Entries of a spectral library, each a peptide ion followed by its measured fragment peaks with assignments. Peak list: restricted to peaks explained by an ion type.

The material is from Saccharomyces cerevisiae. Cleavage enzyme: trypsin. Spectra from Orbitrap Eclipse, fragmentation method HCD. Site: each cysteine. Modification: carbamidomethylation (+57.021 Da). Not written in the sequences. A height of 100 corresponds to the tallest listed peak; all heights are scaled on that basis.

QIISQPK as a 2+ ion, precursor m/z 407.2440
#1 201.12 = 4 "int IS"
#2 214.15 = 23 "a2"
#3 216.10 = 4 "int SQ"
#4 224.14 = 20 "b2-H2O"
#5 225.12 = 3 "b2-NH3"
#6 226.15 = 14 "y2-H2O"
#7 242.15 = 4 "b2"
#8 244.16 = 100 "y2"
#9 286.67 = 6 "y5^2"
#10 337.22 = 8 "b3-H2O"
#11 354.21 = 6 "y3-H2O"
#12 355.20 = 10 "y3-NH3"
#13 372.22 = 4 "y3"
#14 398.24 = 58 "precursor-H2O^2"
#15 424.26 = 6 "b4-H2O"
#16 459.25 = 74 "y4"
#17 552.31 = 13 "b5-H2O"
#18 555.31 = 3 "y5-NH3"
#19 572.34 = 75 "y5"
#20 685.42 = 6 "y6"
P(correct): 99%

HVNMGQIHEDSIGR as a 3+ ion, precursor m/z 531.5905
#1 175.12 = 11 "y1"
#2 209.14 = 97 "a2"
#3 218.09 = 13 "int NM-CO"
#4 237.13 = 71 "b2"
#5 246.09 = 18 "int NM"
#6 333.17 = 11 "b3-H2O"
#7 345.22 = 11 "y3"
#8 407.20 = 76 "y7^2"
#9 431.17 = 16 "int NMGQ"
#10 432.26 = 30 "y4"
#11 459.22 = 14 "b8^2"
#12 525.59 = 12 "precursor-H2O^3"
#13 525.92 = 24 "precursor-NH3^3"
#14 547.28 = 58 "y5"
#15 556.27 = 45 "y10^2"
#16 581.26 = 14 "b10^2"
#17 621.79 = 22 "y11^2"
#18 667.30 = 46 "b6"
#19 670.31 = 15 "y12-NH3^2"
#20 676.32 = 97 "y6"
#21 678.82 = 83 "y12^2"
#22 728.36 = 40 "y13^2"
#23 763.36 = 11 "b7-NH3"
#24 780.38 = 50 "b7"
#25 813.38 = 100 "y7"
#26 926.46 = 32 "y8"
#27 1111.54 = 17 "y10"
P(correct): 99%

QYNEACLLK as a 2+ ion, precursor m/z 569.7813
#1 260.20 = 19 "y2"
#2 264.13 = 19 "a2"
#3 274.12 = 9 "b2-H2O"
#4 275.10 = 9 "b2-NH3"
#5 373.28 = 8 "y3"
#6 389.14 = 18 "b3-NH3"
#7 518.19 = 7 "b4-NH3"
#8 533.31 = 21 "y4"
#9 560.78 = 100 "precursor-H2O^2"
#10 588.24 = 7 "b5-H2O"
#11 604.35 = 38 "y5"
#12 715.38 = 7 "y6-H2O"
#13 733.39 = 27 "y6"
#14 748.27 = 13 "b6-H2O"
#15 830.41 = 9 "y7-NH3"
#16 847.43 = 53 "y7"
#17 861.35 = 15 "b7-H2O"
#18 974.44 = 7 "b8-H2O"
#19 1010.49 = 14 "y8"
P(correct): 99%

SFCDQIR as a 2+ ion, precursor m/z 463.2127
#1 158.09 = 2 "y1-NH3"
#2 175.12 = 8 "y1"
#3 207.11 = 82 "a2"
#4 235.11 = 7 "b2"
#5 244.09 = 1 "int DQ"
#6 276.06 = 2 "int CD"
#7 288.20 = 5 "y2"
#8 337.16 = 2 "y5-H2O^2"
#9 337.65 = 2 "y5-NH3^2"
#10 346.16 = 5 "y5^2"
#11 399.24 = 2 "y3-NH3"
#12 404.12 = 4 "int CDQ"
#13 416.26 = 18 "y3"
#14 419.69 = 3 "y6^2"
#15 514.26 = 1 "y4-NH3"
#16 531.29 = 28 "y4"
#17 673.31 = 1 "y5-H2O"
#18 674.29 = 4 "y5-NH3"
#19 691.32 = 100 "y5"
#20 838.39 = 3 "y6"
P(correct): 99%